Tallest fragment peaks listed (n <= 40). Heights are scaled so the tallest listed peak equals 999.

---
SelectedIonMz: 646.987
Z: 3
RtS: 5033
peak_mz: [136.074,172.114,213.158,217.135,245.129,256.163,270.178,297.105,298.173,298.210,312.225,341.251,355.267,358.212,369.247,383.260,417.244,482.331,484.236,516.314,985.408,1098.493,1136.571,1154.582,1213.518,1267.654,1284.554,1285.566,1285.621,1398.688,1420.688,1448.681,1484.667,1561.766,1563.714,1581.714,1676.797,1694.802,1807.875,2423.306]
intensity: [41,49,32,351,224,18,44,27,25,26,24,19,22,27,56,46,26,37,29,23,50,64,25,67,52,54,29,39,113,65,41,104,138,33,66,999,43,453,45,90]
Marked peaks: 136.07 = immonium Y, 217.14 = a2+, 245.13 = b2+, 297.11 = y2+, 298.17 = int. LPS, 358.21 = b3+, 484.24 = int. PSLAD, 985.41 = y7+, 1098.49 = y8+, 1213.52 = y9+, 1284.55 = y10+, 1285.57 = y10+ iso1, 1484.67 = y12+, 1563.71 = y13-H2O+, 1581.71 = y13+, 1676.80 = y14-H2O+, 1694.80 = y14+, 1807.88 = y15+
Leading candidate: MILPSLADLHRYTMYD, 99%
Modifications: none | Elemental formula: C87H135N21O25S2 | Calculated monoisotopic mass: 1937.9379 Da | Matched intensity: 73% | Bonds covered: 9 of 15 | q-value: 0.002 | Neutral mass: 1937.939 Da | Order not shown by the fragments: S5-L6, H10-M14, Y15-D16

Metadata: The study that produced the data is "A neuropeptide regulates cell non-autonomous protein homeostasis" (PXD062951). Species of origin: Caenorhabditis elegans. Recorded for this sample: material: whole worms (adult hermaphrodites); time: day 2 of adulthood; medium: liquid culture with E. coli OP50; extract: methanol/water/acetic acid peptide extract, delipidated, size-excluded, C18 desalted. No digest: the peptides were measured without adding a protease. Data acquired on Q Exactive.